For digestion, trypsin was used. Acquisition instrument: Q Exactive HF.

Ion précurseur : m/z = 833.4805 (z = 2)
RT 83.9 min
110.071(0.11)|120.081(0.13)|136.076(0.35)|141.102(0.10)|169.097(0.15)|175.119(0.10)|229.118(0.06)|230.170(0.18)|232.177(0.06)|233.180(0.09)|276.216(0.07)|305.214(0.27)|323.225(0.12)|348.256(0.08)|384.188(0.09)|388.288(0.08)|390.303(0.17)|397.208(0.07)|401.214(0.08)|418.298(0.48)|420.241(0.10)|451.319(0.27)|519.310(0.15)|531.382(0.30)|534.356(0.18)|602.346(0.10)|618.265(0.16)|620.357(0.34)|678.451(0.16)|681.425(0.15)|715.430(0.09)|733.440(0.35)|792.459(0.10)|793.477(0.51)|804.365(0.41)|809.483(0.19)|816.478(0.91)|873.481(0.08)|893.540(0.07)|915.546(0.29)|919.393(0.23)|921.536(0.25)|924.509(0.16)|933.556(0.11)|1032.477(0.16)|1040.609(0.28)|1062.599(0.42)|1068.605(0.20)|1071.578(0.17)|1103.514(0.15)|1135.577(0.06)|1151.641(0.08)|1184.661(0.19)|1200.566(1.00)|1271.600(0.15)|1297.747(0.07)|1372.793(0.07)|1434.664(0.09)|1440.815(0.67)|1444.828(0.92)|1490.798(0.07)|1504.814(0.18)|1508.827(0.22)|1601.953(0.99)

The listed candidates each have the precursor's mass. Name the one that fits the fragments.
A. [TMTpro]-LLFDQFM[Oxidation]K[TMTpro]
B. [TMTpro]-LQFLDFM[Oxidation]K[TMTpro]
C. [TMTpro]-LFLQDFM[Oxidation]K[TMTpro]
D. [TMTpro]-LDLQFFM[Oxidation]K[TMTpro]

Answer: A

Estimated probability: 99%
Identified fragments:
451.319,y(1)
873.481,y(4)
1135.577,y(6)
418.298,b(1)
531.382,b(2)
678.451,b(3)
793.477,b(4)
921.536,b(5)
1068.605,b(6)
534.356,y(2)-CH4SO
681.425,y(3)-CH4SO
809.483,y(4)-CH4SO
924.509,y(5)-CH4SO
1071.578,y(6)-CH4SO
1184.661,y(7)-CH4SO
1151.641,b(7)-CH4SO
390.303,a(1)
893.540,a(5)
1040.609,a(6)
120.081,immonium F
305.214,whole tag
Probable second peptide in the scan: [TMTpro]-DVTLTVEYAPALDSVGC[Carbamidomethyl]PER/3 at m/z 832.76, with y(1) 175.119, y(3) 401.214, b(2) 519.310, y(5) 618.265, b(3) 620.357, b(4) 733.440, y(7) 804.365, y(8) 919.393, b(6) 933.556, y(9) 1032.477, b(7) 1062.599, y(10) 1103.514, y(11) 1200.566, y(12) 1271.600, y(13) 1434.664